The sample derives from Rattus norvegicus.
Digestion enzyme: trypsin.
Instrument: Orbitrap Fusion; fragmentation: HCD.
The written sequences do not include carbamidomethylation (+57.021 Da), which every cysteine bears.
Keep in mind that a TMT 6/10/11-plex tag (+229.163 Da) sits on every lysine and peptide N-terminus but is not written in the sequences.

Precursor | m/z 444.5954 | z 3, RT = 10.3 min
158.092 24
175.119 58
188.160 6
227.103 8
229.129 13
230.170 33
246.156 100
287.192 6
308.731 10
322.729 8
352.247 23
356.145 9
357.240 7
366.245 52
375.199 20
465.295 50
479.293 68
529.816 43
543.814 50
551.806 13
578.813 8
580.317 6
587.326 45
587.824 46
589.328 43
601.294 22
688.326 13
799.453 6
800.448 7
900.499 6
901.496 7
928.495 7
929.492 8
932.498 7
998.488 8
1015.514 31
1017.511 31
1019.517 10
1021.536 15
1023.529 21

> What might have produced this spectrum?
GKSPEEAR
Probability: 99%
Competing matches: none found

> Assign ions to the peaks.
| m/z | ion |
|---|---|
| 246.156 | y(2) |
| 479.293 | b(5)^2+ |
| 175.119 | y(1) |
| 366.245 | b(3)^2+ |
| 543.814 | b(6)^2+ |
| 230.170 | tag ion |
| 158.092 | y(1)-17 |
| 601.294 | y(5) |
| 375.199 | y(3) |
| 229.129 | y(2)-17 |
| 688.326 | y(6) |
| 356.145 | PEE internal |
| 227.103 | PE internal |
| 322.729 | b(2)^2+ |
| 357.240 | b(3)-18^2+ |
| 287.192 | b(1) |

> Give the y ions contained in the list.
y1, y2, y3, y5 and y6.

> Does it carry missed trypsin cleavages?
1, namely after K2.

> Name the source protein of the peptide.
Glucose-6-phosphate isomerase (Gpi, Q6P6V0), residues 439 to 446.